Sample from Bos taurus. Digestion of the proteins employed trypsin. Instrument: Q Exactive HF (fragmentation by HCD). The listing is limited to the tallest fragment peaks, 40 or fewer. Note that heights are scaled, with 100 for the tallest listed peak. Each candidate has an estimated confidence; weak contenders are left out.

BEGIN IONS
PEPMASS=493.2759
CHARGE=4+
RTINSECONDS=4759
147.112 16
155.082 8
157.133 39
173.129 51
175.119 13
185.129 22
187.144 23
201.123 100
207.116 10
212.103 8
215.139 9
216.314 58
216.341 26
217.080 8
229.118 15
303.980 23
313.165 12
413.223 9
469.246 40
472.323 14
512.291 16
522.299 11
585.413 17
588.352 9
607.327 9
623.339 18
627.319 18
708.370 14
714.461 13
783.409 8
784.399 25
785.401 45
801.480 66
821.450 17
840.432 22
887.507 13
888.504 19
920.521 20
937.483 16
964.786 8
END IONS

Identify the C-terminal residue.
R (arginine).

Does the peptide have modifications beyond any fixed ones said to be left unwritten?
No modification to report.

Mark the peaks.
y1 +R 175.119, y3 +HT 413.223, y3^2 207.116, y4 +V 512.291, y5 +D 627.319, y7 +GV 783.409, y8 +G 840.432, y9 +P 937.483, y9^2 469.246, y9^3 313.165, b2 +TI 215.139, b7 708.370, b8 +L 821.450, b9 +V 920.521, a2 187.144, int(PGG) 212.103

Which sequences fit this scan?
- TIDAHGLLVLPGGVDVHTR | 99%

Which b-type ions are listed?
b2, b7, b8 and b9.

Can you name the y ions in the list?
y1, y3, y4, y5, y7, y8 and y9.

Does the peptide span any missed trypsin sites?
Zero.